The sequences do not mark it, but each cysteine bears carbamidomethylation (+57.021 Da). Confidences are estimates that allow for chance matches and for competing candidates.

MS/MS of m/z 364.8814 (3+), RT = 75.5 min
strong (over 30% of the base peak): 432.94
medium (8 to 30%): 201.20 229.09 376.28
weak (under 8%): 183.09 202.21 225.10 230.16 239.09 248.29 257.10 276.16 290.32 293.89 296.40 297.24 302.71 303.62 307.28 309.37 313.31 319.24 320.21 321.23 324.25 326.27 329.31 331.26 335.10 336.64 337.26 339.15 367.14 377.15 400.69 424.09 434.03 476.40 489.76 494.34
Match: DLLFKDLTK
Confidence: 99%
Theoretical neutral mass: 1091.6227 Da | Mass error: -0.3 ppm | Cleavages seen: 3 of 8 | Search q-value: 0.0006 | Precursor neutral mass: 1091.622 Da | Residues the ladder does not order: D1-L2, F4-K5, D6-K9
Fragment assignments: y6(2+) 376.28 | y7(2+) 432.94 | b2 229.09 | b5(2+) 309.37 | b3-H2O 324.25 | a2 201.20

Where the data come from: Species: Gallus gallus. Sample details: strain: Lohmann Tradition laying hens; material: egg vitelline membrane; time: 28 days storage; treatment: storage at 4 °C. Cleavage enzyme: trypsin. What were the spectra measured on? LTQ Orbitrap Velos. Fragment m/z values are accurate only to about 0.5.